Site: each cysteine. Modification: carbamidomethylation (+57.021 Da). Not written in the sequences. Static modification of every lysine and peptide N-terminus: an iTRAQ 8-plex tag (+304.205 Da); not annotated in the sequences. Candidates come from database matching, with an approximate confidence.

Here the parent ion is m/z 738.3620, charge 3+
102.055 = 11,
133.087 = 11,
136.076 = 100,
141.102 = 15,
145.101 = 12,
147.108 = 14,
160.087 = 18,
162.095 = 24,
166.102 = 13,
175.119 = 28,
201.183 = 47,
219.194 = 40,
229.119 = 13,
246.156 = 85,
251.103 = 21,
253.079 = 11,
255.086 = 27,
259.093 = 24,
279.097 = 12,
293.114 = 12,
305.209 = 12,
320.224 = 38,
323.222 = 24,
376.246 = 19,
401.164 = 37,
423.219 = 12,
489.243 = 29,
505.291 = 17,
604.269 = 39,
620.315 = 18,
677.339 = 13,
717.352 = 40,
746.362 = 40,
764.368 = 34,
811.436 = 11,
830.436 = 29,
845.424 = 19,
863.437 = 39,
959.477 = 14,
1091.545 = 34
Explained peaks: 175.12 y1 +R; 246.16 y2 +A; 489.24 y4 +QD; 604.27 y5 +D; 717.35 y6 +I; 830.44 y7 +L; 959.48 y8 +E; 376.25 b1 +A; 505.29 b2 +E; 620.32 b3 +D; 677.34 b4 +G; 764.37 b5 +S; 863.44 b6 +V; 1091.55 b8 +ID; 746.36 b5-H2O; 845.42 b6-H2O; 229.12 int. ID; 251.10 int. DY-CO; 279.10 int. DY; 293.11 int. YE; 102.06 imm(E); 136.08 imm(Y); 305.21 cleaved tag
Proposed sequence: AEDGSVIDYELIDQDAR
How sure: near certain, 99%
Lower-ranked matches: none found
PTMs: only the fixed ones
Precursor mass error: -7.2 ppm
Protein match: Annexin A2 (ANXA2, P07355)
Position in protein: 180-196
Order not fixed by the main ion series: I7-D8, Q14-D15

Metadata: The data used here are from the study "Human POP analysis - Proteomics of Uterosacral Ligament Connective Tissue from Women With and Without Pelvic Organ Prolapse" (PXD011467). Origin (species): Homo sapiens. Sample details: material: uterosacral ligament connective tissue. For digestion, trypsin was used. Tandem mass spectra were obtained on Q Exactive.